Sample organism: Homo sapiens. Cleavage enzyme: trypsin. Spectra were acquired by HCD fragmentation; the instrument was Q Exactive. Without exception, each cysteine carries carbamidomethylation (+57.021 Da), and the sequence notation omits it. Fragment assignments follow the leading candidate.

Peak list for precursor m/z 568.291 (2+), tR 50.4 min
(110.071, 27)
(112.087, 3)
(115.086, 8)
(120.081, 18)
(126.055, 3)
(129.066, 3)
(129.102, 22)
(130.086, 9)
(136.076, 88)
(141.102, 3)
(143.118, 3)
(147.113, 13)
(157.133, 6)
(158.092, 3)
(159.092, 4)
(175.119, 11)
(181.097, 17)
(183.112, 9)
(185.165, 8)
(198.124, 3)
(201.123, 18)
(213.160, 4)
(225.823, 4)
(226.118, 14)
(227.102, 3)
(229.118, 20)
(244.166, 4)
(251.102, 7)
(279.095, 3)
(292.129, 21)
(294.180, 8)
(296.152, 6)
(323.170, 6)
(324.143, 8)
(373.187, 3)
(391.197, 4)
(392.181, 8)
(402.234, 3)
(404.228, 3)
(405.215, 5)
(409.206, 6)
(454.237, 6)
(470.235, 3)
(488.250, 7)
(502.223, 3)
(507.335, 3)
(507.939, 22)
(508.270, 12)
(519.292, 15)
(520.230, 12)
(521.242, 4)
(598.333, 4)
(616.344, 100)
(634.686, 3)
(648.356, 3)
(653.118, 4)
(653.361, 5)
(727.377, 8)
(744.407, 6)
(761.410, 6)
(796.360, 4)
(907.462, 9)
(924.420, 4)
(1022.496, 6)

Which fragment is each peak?
y(1) 147.113
y(2) 294.180
y(4) 519.292
y(5) 616.344
y(6) 744.407
y(7) 907.462
y(7)++ 454.237
y(8) 1022.496
b(2) 229.118
b(3) 392.181
y(1)-H2O 129.102
y(1)-NH3 130.086
y(3)-H2O 404.228
y(3)-NH3 405.215
y(6)-NH3 727.377
a(2) 201.123
int. QP-CO 198.124
int. QP 226.118
int. DY-CO 251.102
int. DY 279.095
int. YQ 292.129
int. QPP 323.170
int. PQF 373.187
int. PPQF 470.235
imm(F) 120.081
imm(Y) 136.076

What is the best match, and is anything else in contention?
* LDYQPPQFK - 99%

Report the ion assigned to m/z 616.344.
m/z 616.344 is due to y(5), that is, the last 5 residues (PPQFK), charge 1+.

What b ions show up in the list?
b2 and b3.

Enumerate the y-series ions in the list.
y1, y2, y4, y5, y6, y7 and y8.